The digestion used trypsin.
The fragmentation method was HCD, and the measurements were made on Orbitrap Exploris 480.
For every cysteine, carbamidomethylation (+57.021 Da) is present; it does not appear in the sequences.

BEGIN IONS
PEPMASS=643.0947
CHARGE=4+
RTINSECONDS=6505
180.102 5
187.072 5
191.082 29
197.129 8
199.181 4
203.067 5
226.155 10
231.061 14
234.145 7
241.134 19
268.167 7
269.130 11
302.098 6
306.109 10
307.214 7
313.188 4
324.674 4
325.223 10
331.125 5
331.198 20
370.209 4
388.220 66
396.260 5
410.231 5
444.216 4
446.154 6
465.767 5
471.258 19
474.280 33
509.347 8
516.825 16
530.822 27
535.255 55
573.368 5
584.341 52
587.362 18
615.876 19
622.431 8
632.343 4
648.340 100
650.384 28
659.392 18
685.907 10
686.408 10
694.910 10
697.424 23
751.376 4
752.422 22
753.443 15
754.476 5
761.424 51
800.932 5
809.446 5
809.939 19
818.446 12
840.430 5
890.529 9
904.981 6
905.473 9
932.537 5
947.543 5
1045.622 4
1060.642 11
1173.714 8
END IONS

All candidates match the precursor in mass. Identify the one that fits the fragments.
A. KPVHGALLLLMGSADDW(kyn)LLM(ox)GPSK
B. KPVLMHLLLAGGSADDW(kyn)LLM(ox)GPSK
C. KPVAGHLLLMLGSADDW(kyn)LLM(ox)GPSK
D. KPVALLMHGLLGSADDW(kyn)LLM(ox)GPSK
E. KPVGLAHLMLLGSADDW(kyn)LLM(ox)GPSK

Best fit: D
Match counts for b and y ions: 17 for A, 17 for B, 20 for C, 26 for D and 21 for E.

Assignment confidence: 0.90
What each peak is:
m/z 648.340: y6
m/z 388.220: y4
m/z 535.255: y5
m/z 584.341: y6-CH4SO
m/z 761.424: y7
m/z 474.280: b9²⁺
m/z 650.384: b13-H2O²⁺
m/z 530.822: b10²⁺
m/z 697.424: y7-CH4SO
m/z 752.422: b15²⁺
m/z 331.198: y3
m/z 471.258: y5-CH4SO
m/z 615.876: b12²⁺
m/z 809.939: b16²⁺
m/z 587.362: b11²⁺
m/z 659.392: b13²⁺
m/z 231.061: internal DD
m/z 1060.642: b10
m/z 306.109: internal DW(kyn)
m/z 694.910: b14²⁺
m/z 686.408: b14-H2O²⁺+i
m/z 226.155: b2
m/z 325.223: b3
m/z 685.907: b14-H2O²⁺
m/z 890.529: b8
m/z 197.129: internal PV
m/z 1173.714: b11
m/z 509.347: b5
m/z 622.431: b6
m/z 234.145: y2
m/z 307.214: b3-H2O
m/z 268.167: internal PVA
m/z 904.981: b17²⁺
m/z 302.098: internal ADD
m/z 396.260: b4
m/z 331.125: internal GSAD
m/z 187.072: internal AD
m/z 947.543: b9
m/z 840.430: y16²⁺
m/z 203.067: internal DD-CO
m/z 800.932: b16-H2O²⁺
m/z 465.767: b9-NH3²⁺
m/z 370.209: y4-H2O
m/z 313.188: y3-H2O
m/z 324.674: y6²⁺